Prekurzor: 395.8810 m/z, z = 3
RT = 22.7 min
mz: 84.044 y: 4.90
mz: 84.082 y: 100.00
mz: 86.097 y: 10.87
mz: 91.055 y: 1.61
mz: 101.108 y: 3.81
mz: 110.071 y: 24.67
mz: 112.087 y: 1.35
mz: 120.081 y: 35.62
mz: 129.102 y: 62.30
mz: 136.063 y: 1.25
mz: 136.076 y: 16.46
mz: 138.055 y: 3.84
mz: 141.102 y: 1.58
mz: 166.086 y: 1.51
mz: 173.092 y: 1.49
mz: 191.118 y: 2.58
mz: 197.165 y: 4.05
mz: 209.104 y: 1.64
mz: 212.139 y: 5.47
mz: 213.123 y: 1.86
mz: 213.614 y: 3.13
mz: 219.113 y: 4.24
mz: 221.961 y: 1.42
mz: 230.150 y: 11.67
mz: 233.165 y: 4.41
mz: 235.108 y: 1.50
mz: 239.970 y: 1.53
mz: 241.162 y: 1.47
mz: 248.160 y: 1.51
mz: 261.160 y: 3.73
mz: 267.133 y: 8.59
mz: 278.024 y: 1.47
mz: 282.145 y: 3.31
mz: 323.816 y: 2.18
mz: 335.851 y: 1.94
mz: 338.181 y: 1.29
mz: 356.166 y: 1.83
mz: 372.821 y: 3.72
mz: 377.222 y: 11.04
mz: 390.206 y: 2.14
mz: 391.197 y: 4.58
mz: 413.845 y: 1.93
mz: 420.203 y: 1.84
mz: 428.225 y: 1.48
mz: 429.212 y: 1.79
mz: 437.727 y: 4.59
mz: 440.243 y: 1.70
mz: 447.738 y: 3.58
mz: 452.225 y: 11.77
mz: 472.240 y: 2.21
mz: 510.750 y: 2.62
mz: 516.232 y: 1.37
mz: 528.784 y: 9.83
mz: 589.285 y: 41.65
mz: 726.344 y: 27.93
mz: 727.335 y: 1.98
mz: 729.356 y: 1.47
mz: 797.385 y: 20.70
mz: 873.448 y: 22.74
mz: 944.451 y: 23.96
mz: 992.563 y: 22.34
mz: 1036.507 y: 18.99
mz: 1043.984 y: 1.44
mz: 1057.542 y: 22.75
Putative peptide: KLFAHHNRY
Estimated confidence: very high, 99%
Modifications: none; Calculated monoisotopic mass: 1184.6203 Da; Mass error: +0.7 ppm; Share of listed intensity explained: 56%; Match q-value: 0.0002; Source protein: Tyrosine-protein kinase Fes/Fps (FES, P07332); Protein's organism: Homo sapiens; Observed mass: 1184.621 Da; Stretches of unproven order: R8-Y9
Annotated peaks:
| m/z | ion |
|---|---|
| 84.08 | imm(K-NH3) |
| 589.29 | y4 |
| 120.08 | imm(F) |
| 726.34 | y5 |
| 110.07 | imm(H) |
| 944.45 | y7 |
| 1057.54 | y8 |
| 797.39 | y6 |
| 136.08 | imm(Y) |
| 452.23 | y3 |
| 86.10 | imm(L/I) |
| 101.11 | a1 |
| 390.21 | precursor-NH3^3 |
| 112.09 | imm(R-NH3) |
| 338.18 | y2 |

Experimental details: The sample was obtained from Homo sapiens. Sample conditions: extract: MHC class I immunoprecipitated peptides. No protease step here; the peptides were measured undigested. Spectrometer: orbitrap.